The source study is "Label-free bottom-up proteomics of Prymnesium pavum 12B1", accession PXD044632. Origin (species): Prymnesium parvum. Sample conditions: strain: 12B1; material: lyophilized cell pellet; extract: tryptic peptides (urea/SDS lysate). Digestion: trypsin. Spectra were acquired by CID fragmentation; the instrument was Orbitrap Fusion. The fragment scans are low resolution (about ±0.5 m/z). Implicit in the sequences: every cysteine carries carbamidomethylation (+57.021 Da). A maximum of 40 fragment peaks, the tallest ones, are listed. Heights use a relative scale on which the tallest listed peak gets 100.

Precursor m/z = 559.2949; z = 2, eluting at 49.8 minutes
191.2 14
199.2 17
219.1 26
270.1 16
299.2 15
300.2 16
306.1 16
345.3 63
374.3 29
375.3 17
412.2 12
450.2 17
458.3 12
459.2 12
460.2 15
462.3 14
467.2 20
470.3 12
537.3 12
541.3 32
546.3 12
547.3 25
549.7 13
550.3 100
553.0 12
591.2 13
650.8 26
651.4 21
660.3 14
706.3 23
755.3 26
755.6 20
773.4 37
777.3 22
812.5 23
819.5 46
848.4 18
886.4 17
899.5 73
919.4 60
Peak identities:
191.2  a2
219.1  b2
306.1  b3
345.3  y3
450.2  y9^2+
458.3  y4
460.2  b5
550.3  prec-H2O^2+
660.3  b7
755.6  y7
773.4  b8
812.5  y8
899.5  y9
Sequences that fit:
  FASGPEALPTK [firm, 99%]
Modifications: none | Calculated mass: 1116.5815 Da | Share of listed intensity explained: 43% | Bond coverage: 6 of 10 | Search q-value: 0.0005 | Protein match: 3-ketodihydrosphingosine reductase (AB1Y20_017705, A0AB34JMW5) | Residues the ladder does not order: F1-A2, E6-A7, P9-K11